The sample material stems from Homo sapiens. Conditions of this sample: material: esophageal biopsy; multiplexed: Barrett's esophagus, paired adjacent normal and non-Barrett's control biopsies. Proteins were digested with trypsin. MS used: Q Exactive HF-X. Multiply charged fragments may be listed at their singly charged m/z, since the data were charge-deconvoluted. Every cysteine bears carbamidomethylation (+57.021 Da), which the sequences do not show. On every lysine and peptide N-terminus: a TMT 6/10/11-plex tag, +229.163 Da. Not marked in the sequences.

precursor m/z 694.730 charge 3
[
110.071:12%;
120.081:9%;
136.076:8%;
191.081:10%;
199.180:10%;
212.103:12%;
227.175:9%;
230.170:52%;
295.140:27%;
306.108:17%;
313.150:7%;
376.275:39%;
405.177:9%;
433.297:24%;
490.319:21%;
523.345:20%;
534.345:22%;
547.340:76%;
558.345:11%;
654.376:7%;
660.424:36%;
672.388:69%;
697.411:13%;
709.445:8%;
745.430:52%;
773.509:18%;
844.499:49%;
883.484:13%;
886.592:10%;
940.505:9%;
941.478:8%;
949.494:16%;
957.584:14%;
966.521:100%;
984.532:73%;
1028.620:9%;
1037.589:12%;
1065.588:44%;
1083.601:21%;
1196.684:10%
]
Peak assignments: 136.076 -> imm. Y; 230.170 -> intact tag; 376.275 -> y1+; 433.297 -> y2+; 534.345 -> y3+; 697.411 -> y4+; 745.430 -> b5+; 844.499 -> b6+; 941.478 -> y6+; 957.584 -> b7+; 1028.620 -> b8+
Peptide call: TITAEVLAIDEYTGK
How sure: very high
PTMs: only the fixed ones | Share of listed intensity explained: 29% | Protein: Desmoglein-3 (DSG3, P32926) | Species: Homo sapiens | Precursor neutral mass: 2081.168 Da | Order not shown by the fragments: T1-E5, D10-E11